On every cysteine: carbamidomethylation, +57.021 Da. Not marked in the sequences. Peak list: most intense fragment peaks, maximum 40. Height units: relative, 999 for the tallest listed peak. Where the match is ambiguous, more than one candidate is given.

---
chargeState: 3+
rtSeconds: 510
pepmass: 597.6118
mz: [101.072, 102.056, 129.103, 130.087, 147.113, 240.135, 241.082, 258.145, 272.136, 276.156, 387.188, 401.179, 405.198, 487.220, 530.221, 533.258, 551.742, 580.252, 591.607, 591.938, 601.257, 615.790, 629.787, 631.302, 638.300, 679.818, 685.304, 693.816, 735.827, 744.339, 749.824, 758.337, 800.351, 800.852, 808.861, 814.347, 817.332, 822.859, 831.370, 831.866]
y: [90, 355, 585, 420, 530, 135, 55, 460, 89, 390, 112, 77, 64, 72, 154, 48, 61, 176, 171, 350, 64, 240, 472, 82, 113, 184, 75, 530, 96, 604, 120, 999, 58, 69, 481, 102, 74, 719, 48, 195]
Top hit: RDEEASEREGVQEEK (confident)
PTMs: none | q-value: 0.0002 | Source protein: Tropomyosin-2-like (LOC116287308, A0A6P8H2K8) | Protein positions: 173-187 | Measured neutral mass: 1789.814 Da | Stretches of unproven order: R1-D2, S6-E7
Identified fragments:
- b13++, 758.337
- b14++, 822.859
- y1-H2O, 129.103
- y1, 147.113
- b12++, 693.816
- y14-H2O++, 808.861
- b11++, 629.787
- y2-H2O, 258.145
- y1-NH3, 130.087
- y2, 276.156
- immonium E, 102.056
- parent-NH3+++, 591.938
- b10++, 580.252
- parent-H2O+++, 591.607
- b4, 530.221
- b13-NH3++, 749.824
- y3-H2O, 387.188
- b14-NH3++, 814.347
- immonium Q, 101.072
- b2, 272.136
- y11++, 631.302
- b3, 401.179
- b12-NH3++, 685.304
- b7, 817.332
- b8++, 487.220
- b5, 601.257
- y3, 405.198
- b9++, 551.742
- y4, 533.258

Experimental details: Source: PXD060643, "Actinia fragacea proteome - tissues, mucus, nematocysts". Species of origin: Actinia fragacea. Sample details: extract: SDT buffer protein extract, trypsin digest. Proteins were subjected to digestion with trypsin. Mass spectrometer: Q Exactive HF. Fragmentation method: HCD.